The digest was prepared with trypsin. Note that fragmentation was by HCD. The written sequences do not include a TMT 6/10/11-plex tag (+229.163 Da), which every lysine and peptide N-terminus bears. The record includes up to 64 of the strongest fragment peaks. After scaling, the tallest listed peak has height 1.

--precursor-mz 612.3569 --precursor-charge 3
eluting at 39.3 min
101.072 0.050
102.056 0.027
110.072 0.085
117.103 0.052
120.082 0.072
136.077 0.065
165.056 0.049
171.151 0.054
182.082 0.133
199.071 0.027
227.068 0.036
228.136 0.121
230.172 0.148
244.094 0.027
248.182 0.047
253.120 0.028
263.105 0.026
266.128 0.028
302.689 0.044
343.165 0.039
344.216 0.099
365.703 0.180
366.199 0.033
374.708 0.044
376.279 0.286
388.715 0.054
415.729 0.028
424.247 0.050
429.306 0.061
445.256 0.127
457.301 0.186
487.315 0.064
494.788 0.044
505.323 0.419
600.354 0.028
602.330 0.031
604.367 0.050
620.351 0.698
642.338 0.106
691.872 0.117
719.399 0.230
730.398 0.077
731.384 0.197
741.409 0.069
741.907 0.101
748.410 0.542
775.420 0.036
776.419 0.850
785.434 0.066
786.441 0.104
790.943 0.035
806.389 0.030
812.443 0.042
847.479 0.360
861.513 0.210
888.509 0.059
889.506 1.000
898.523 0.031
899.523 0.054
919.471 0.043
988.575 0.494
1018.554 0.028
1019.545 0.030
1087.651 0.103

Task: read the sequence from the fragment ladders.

The 3+ precursor at m/z 612.3569 corresponds to a neutral mass of 1834.049 Da.

The y-ion series, read from the C-terminus, with a start of 19.018 (water plus a proton):
y1 376.279: +357.261 = K(+229.16)
y2 505.323: +129.044 = E
y3 620.351: +115.028 = D
y4 748.410: +128.059 = Q
y5 847.479: +99.069 = V
Subtract the last y ion from the whole peptide (MH+): 987.58 = a gap (residues unknown)

The b ladder begins at 1.007 (a proton) and is read from the N-terminus:
b1 344.216: +343.209 = N with the terminal +229.16
b2 457.301: +113.085 = L/I
b3 604.367: +147.066 = F
b4 719.399: +115.032 = D
b5 776.419: +57.020 = G
b6 889.506: +113.087 = L/I
b7 988.575: +99.069 = V
b8 1087.651: +99.076 = V

This spectrum was matched to NIFDGLVVQDEK, which has a computed mass of 1834.024 Da. Telling L from I takes more than these masses.

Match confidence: very strong
Fragment assignments: 376.279 = y1+ | 505.323 = y2+ | 620.351 = y3+ | 748.410 = y4+ | 374.708 = y4++ | 847.479 = y5+ | 424.247 = y5++ | 344.216 = b1+ | 457.301 = b2+ | 604.367 = b3+ | 719.399 = b4+ | 776.419 = b5+ | 889.506 = b6+ | 988.575 = b7+ | 1087.651 = b8+ | 487.315 = y2-H2O+ | 730.398 = y4-H2O+ | 731.384 = y4-NH3+ | 365.703 = y4-H2O++ | 366.199 = y4-NH3++ | 415.729 = y5-NH3++ | 429.306 = a2+ | 861.513 = a6+ | 228.136 = internal VQ | 244.094 = internal QD | 263.105 = internal FD | 343.165 = internal VQD | 101.072 = Q immonium | 102.056 = E immonium | 120.082 = F immonium | 230.172 = whole tag